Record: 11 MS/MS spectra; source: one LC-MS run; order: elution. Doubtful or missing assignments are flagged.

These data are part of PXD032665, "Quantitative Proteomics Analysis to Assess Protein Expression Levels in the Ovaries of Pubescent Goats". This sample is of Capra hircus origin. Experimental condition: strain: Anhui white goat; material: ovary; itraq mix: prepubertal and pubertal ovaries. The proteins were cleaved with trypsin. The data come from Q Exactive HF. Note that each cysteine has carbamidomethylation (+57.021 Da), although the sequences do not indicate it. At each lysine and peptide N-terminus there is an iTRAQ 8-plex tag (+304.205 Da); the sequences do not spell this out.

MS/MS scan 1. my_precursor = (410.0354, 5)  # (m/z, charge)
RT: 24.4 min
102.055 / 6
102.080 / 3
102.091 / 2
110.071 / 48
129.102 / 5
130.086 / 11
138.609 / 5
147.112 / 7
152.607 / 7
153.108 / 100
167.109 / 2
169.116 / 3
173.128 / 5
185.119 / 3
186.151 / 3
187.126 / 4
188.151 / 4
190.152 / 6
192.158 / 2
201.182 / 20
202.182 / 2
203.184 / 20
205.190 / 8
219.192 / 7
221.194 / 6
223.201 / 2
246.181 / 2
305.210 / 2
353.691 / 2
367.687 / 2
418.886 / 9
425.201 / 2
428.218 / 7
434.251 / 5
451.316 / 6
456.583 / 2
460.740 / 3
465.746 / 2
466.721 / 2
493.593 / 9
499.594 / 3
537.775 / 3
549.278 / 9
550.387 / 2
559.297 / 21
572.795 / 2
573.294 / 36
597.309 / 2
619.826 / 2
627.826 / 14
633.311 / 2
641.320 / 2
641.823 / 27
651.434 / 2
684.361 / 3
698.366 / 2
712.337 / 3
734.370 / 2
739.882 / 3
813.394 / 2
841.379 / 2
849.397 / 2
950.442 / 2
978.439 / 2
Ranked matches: {"EDSQRPGAHLTVK": "very high, 99%"}
Calculated monoisotopic mass: 2045.1479 Da | Cleavages seen: 9 of 12 | Neutral mass: 2045.141 Da
Peaks accounted for:
* 110.071 = imm H
* 573.294 = b8 2+
* 641.823 = b9 2+
* 549.278 = b2
* 428.218 = b9 3+
* 102.055 = imm E
* 451.316 = y1
* 434.251 = b1
* 537.775 = b7 2+
* 499.594 = b11 3+
* 739.882 = b11-H2O 2+
* 460.740 = b5 2+
* 305.210 = whole tag
* 633.311 = b9-NH3 2+
* 651.434 = y3
* 698.366 = b10 2+
* 550.387 = y2

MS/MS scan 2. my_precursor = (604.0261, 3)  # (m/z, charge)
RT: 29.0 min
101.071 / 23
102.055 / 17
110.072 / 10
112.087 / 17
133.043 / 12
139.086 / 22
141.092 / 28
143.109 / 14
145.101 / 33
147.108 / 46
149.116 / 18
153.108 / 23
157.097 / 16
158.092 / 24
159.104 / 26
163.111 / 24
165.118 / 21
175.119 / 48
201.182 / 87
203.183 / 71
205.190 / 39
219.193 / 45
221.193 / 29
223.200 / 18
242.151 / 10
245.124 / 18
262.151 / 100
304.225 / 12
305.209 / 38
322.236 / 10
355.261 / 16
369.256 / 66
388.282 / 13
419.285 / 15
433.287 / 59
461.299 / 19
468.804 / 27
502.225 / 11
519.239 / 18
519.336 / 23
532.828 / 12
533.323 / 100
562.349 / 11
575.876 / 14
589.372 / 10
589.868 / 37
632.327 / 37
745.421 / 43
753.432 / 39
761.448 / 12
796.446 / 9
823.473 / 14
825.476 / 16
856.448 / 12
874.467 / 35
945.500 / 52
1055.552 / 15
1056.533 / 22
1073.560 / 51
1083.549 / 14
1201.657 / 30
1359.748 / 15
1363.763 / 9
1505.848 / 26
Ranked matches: {"KQAEILQESR": "very high, 99%"}
Calculated monoisotopic mass: 1809.0570 Da | Cleavages seen: 7 of 9 | Neutral mass: 1809.056 Da
Peaks accounted for:
* 262.151 = y2
* 533.323 = b4 2+
* 369.256 = b1 2+
* 433.287 = b2 2+
* 945.500 = y8
* 1073.560 = y9
* 175.119 = y1
* 745.421 = y6
* 589.868 = b5 2+
* 632.327 = y5
* 874.467 = y7
* 468.804 = b3 2+
* 158.092 = y1-NH3
* 101.071 = imm Q
* 1056.533 = y9-NH3
* 245.124 = y2-NH3
* 112.087 = imm R-NH3
* 102.055 = imm E
* 1055.552 = y9-H2O
* 856.448 = y7-H2O
* 502.225 = y4-NH3
* 242.151 = internal LQ

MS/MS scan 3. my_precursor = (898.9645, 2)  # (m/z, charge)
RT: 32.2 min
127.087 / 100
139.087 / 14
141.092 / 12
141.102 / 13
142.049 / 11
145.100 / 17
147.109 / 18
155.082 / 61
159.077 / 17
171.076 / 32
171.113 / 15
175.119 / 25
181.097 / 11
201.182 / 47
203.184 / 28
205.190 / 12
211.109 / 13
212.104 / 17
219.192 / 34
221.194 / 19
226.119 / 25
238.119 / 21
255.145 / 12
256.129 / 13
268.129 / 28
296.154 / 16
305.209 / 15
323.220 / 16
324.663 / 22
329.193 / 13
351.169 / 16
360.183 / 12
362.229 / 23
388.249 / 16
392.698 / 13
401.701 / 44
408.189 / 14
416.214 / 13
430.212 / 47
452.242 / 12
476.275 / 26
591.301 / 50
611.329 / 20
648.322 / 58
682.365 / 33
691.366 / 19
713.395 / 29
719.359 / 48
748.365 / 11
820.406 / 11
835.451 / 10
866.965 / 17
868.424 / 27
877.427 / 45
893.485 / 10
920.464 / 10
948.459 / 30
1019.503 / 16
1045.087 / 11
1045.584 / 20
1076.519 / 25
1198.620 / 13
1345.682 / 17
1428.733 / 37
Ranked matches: {"M[Oxidation]FTQQQPQELAR": "high, 90%"}
Calculated monoisotopic mass: 1795.9194 Da | Cleavages seen: 4 of 11 | Neutral mass: 1795.914 Da
Peaks accounted for:
* 591.301 = y10-NH3 2+
* 713.395 = y6
* 175.119 = y1
* 866.965 = prec-CH4SO 2+
* 1345.682 = y11
* 1198.620 = y10
* 452.242 = b1

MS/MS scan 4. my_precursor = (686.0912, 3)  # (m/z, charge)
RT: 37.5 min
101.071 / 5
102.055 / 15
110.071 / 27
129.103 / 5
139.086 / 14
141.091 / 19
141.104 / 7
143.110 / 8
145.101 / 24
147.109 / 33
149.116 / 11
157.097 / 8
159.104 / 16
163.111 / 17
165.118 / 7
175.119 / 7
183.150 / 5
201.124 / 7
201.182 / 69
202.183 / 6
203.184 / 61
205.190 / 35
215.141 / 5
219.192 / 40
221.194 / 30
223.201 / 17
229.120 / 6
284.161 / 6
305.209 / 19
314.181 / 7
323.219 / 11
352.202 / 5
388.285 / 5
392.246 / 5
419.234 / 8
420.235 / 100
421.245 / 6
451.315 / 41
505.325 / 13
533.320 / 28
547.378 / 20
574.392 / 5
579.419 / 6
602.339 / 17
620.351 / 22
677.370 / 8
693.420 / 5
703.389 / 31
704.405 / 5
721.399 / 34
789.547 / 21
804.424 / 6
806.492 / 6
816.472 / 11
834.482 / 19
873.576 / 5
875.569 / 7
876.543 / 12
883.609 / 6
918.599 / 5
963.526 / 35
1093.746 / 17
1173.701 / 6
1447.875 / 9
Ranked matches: {"DLSTIEPLKK": "moderate, 65%", "DISTLEPLKK": "very low, 35%"}
The I/L forms fit the peaks equally well.
Neutral mass: 2055.252 Da
Peaks accounted for (first sequence):
* 420.235 = b1
* 451.315 = y1
* 963.526 = b6
* 721.399 = b4
* 703.389 = b4-H2O
* 533.320 = b2
* 620.351 = b3
* 547.378 = y4 2+
* 305.209 = whole tag
* 834.482 = b5
* 602.339 = b3-H2O
* 1093.746 = y4
* 102.055 = imm E
* 505.325 = a2
* 816.472 = b5-H2O
* 883.609 = y2
* 806.492 = a5
* 392.246 = a1

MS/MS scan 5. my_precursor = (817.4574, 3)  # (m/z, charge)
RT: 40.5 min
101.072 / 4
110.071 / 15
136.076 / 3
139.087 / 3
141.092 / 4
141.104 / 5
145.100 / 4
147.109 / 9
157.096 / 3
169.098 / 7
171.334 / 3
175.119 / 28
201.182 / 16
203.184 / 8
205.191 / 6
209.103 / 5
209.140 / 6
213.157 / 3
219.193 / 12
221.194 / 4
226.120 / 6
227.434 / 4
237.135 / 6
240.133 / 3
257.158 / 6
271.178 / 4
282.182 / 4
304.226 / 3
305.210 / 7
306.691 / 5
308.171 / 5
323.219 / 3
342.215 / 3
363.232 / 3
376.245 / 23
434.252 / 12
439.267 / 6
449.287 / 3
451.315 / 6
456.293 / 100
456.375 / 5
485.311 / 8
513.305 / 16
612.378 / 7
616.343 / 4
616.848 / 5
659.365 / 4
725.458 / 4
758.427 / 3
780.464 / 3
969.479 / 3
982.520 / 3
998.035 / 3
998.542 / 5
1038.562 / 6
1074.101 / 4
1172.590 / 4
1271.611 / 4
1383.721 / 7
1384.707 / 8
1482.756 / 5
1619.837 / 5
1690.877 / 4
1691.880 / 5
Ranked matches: {"AHVIVMAATNRPNSIDPALR": "high, 90%"}
Calculated monoisotopic mass: 2449.3531 Da | Cleavages seen: 7 of 19 | Neutral mass: 2449.350 Da
Peaks accounted for:
* 456.293 = y4
* 175.119 = y1
* 376.245 = b1
* 513.305 = b2
* 110.071 = imm H
* 485.311 = a2
* 305.210 = whole tag
* 612.378 = b3
* 169.098 = internal PA
* 209.140 = internal HV-CO
* 237.135 = internal HV
* 439.267 = y4-NH3
* 257.158 = b2 2+
* 998.542 = b16 2+ isotope
* 306.691 = b3 2+
* 271.178 = y2-NH3
* 282.182 = internal PAL
* 725.458 = b4
* 982.520 = y9
* 363.232 = b4 2+
* 342.215 = y3-NH3
* 449.287 = internal HVIV
* 998.035 = b16 2+
* 213.157 = internal VI

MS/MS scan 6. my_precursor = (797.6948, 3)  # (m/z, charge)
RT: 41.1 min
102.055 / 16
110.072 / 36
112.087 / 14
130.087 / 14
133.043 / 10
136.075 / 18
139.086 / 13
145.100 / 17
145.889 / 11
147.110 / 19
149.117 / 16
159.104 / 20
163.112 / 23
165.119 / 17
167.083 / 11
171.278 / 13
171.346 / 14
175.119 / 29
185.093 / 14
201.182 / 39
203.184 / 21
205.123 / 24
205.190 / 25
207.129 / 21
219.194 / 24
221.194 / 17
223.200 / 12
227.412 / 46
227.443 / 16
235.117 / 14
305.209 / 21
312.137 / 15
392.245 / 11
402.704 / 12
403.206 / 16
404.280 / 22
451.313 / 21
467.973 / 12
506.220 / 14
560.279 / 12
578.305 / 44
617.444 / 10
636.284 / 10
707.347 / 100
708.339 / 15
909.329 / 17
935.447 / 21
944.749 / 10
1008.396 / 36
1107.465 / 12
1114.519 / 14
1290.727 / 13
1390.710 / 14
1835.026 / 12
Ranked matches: {"SADEPMTTFVVCNECGNR": "very high, 99%"}
Calculated monoisotopic mass: 2390.0608 Da | Cleavages seen: 9 of 17 | Neutral mass: 2390.063 Da
Peaks accounted for:
* 707.347 = b4
* 578.305 = b3
* 1008.396 = y8
* 175.119 = y1
* 935.447 = b6
* 909.329 = y7
* 102.055 = imm E
* 112.087 = imm R-NH3
* 506.220 = y4
* 1107.465 = y9
* 392.245 = b1
* 133.043 = imm C(cam)

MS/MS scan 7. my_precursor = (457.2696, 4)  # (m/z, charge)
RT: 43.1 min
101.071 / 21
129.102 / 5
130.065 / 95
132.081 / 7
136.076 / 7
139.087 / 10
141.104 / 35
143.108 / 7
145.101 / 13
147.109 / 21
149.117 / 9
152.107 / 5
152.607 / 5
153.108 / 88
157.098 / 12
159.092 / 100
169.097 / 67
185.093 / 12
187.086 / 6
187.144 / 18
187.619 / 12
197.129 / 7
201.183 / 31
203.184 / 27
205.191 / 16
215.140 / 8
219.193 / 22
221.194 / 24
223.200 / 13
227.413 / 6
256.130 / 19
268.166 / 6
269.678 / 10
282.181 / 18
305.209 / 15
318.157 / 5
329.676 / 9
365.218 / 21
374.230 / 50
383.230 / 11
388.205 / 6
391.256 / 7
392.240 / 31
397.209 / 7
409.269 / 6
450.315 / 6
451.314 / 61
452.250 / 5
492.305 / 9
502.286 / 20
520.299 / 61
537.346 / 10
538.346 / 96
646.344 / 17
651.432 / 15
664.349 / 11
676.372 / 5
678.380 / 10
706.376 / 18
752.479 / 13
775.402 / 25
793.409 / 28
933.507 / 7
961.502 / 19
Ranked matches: {"SQWSPALTISK": "very high, 99%"}
Calculated monoisotopic mass: 1825.0559 Da | Cleavages seen: 9 of 10 | Neutral mass: 1825.049 Da
Peaks accounted for:
* 159.092 = imm W
* 538.346 = y2
* 520.299 = b2
* 451.314 = y1
* 392.240 = b1
* 793.409 = b4
* 775.402 = b4-H2O
* 101.071 = imm Q
* 502.286 = b2-H2O
* 961.502 = b6
* 256.130 = internal SPA
* 706.376 = b3
* 282.181 = internal PAL
* 651.432 = y3
* 305.209 = whole tag
* 752.479 = y4
* 678.380 = a3
* 269.678 = y2 2+
* 492.305 = a2
* 933.507 = a6

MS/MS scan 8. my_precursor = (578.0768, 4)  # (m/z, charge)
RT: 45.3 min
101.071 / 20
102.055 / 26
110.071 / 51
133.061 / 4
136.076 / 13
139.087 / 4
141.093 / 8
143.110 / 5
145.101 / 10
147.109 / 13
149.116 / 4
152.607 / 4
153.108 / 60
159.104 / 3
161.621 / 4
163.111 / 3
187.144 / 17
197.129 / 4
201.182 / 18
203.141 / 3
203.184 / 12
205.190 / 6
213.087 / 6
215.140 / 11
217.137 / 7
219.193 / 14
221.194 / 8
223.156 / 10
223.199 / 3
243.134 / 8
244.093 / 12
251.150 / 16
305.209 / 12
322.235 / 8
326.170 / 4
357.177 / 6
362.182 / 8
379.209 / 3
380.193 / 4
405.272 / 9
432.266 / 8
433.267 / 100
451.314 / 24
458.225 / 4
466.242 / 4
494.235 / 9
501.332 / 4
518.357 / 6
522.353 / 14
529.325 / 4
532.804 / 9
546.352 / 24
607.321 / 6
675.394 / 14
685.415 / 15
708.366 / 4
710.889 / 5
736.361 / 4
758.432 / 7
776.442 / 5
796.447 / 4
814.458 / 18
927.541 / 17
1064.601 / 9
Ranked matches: {"QLETIDQLHLEYAK": "very high, 99%"}
Calculated monoisotopic mass: 2308.2888 Da | Cleavages seen: 11 of 13 | Neutral mass: 2308.278 Da
Peaks accounted for:
* 433.267 = b1
* 110.071 = imm H
* 102.055 = imm E
* 546.352 = b2
* 451.314 = y1
* 101.071 = imm Q
* 814.458 = y4
* 187.144 = internal TI-CO
* 927.541 = y5
* 251.150 = internal LH
* 685.415 = y3
* 522.353 = y2
* 675.394 = b3
* 136.076 = imm Y
* 305.209 = whole tag
* 244.093 = internal DQ
* 215.140 = internal TI
* 223.156 = internal LH-CO
* 1064.601 = y6
* 532.804 = y6 2+
* 405.272 = a1
* 494.235 = internal DQLH
* 243.134 = internal LE
* 362.182 = internal HLE-H2O
* 758.432 = b4-H2O
* 357.177 = internal IDQ
* 518.357 = a2
* 776.442 = b4
* 710.889 = y9 2+
* 458.225 = internal TIDQ
* 796.447 = y4-H2O
* 380.193 = internal HLE
* 197.129 = internal TI-H2O
* 529.325 = b2-NH3
* 379.209 = internal QLH

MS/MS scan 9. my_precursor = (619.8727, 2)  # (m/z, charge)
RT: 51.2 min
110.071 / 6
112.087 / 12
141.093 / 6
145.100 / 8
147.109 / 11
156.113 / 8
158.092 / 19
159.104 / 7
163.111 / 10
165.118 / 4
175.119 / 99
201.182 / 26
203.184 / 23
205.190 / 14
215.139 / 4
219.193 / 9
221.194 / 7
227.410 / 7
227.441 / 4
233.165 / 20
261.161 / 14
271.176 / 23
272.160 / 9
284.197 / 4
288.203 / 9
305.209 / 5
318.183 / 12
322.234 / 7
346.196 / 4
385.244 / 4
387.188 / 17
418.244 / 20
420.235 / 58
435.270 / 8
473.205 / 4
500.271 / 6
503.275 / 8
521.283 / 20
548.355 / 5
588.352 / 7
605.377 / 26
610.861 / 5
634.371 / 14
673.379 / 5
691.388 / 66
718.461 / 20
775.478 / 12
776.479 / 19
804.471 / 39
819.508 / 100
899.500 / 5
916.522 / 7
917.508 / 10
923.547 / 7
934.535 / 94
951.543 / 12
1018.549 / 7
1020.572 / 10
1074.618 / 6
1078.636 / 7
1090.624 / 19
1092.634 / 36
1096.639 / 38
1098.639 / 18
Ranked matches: {"DTLGLFLR": "very high, 99%"}
Calculated monoisotopic mass: 1237.7337 Da | Cleavages seen: 7 of 7 | Neutral mass: 1237.731 Da
Peaks accounted for:
* 819.508 = y7
* 175.119 = y1
* 691.388 = b4
* 420.235 = b1
* 804.471 = b5
* 605.377 = y5
* 271.176 = y2-NH3
* 418.244 = y3-NH3
* 233.165 = internal LF-CO
* 718.461 = y6
* 521.283 = b2
* 158.092 = y1-NH3
* 776.479 = a5
* 634.371 = b3
* 261.161 = internal LF
* 951.543 = b6
* 112.087 = imm R-NH3
* 318.183 = internal GLF
* 272.160 = internal TLG
* 288.203 = y2
* 435.270 = y3
* 503.275 = b2-H2O
* 588.352 = y5-NH3
* 923.547 = a6
* 548.355 = y4
* 673.379 = b4-H2O
* 284.197 = internal LGL
* 385.244 = internal TLGL
* 215.139 = internal TL

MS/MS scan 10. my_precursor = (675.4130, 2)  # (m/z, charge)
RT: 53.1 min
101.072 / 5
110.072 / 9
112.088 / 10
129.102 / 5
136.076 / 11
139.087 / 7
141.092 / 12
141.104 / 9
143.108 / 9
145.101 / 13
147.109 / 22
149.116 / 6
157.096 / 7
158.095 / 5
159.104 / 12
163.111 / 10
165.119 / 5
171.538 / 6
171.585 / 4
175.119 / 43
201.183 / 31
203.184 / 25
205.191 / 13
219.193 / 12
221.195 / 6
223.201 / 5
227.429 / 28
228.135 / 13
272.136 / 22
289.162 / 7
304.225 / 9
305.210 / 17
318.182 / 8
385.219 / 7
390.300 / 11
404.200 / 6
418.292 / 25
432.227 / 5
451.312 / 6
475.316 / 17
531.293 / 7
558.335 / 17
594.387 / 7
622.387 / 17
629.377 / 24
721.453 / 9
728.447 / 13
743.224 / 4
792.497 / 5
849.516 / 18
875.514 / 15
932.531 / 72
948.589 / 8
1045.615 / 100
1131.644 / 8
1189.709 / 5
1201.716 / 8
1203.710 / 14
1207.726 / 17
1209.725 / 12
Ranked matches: {"LGFVAGVINR": "very high, 99%"}
Calculated monoisotopic mass: 1348.8134 Da | Cleavages seen: 9 of 9 | Neutral mass: 1348.811 Da
Peaks accounted for:
* 932.531 = y9
* 175.119 = y1
* 418.292 = b1
* 629.377 = y6
* 272.136 = y2-NH3
* 849.516 = b6
* 622.387 = b3
* 558.335 = y5
* 475.316 = b2
* 875.514 = y8
* 228.135 = internal VAG
* 728.447 = y7
* 390.300 = a1
* 112.088 = imm R-NH3
* 721.453 = b4
* 318.182 = internal FVA
* 948.589 = b7
* 385.219 = y3-NH3
* 594.387 = a3
* 289.162 = y2
* 792.497 = b5
* 158.095 = y1-NH3

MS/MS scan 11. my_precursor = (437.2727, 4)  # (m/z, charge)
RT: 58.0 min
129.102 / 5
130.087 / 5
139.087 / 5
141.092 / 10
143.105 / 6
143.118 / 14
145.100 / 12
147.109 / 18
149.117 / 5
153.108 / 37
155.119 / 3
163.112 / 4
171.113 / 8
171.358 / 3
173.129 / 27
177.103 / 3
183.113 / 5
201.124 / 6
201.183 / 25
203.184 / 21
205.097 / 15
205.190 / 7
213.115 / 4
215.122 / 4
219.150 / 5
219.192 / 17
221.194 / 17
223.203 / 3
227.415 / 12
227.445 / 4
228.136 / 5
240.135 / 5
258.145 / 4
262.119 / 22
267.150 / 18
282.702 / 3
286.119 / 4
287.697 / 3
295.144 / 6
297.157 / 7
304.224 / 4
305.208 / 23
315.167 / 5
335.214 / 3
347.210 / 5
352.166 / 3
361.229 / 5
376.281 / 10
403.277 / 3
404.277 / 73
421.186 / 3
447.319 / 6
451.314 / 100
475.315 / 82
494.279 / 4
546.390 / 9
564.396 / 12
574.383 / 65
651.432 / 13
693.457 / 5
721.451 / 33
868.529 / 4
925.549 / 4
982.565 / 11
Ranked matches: {"VAVFFGGLSIK": "very high, 99%"}
Calculated monoisotopic mass: 1745.0701 Da | Cleavages seen: 10 of 10 | Neutral mass: 1745.062 Da
Peaks accounted for:
* 451.314 = y1
* 475.315 = b2
* 404.277 = b1
* 574.383 = b3
* 721.451 = b4
* 173.129 = internal LS-CO
* 305.208 = whole tag
* 262.119 = internal FGG
* 267.150 = internal FF-CO
* 205.097 = internal FG
* 143.118 = internal AV-CO
* 651.432 = y3
* 564.396 = y2
* 982.565 = b7
* 376.281 = a1
* 546.390 = a3
* 171.113 = internal AV
* 295.144 = internal FF
* 447.319 = a2
* 201.124 = internal LS
* 240.135 = internal GLS-H2O
* 315.167 = internal GGLS
* 693.457 = a4
* 183.113 = internal LS-H2O
* 258.145 = internal GLS
* 925.549 = b6
* 868.529 = b5
* 352.166 = internal FFG
* 177.103 = internal FG-CO
* 282.702 = y2 2+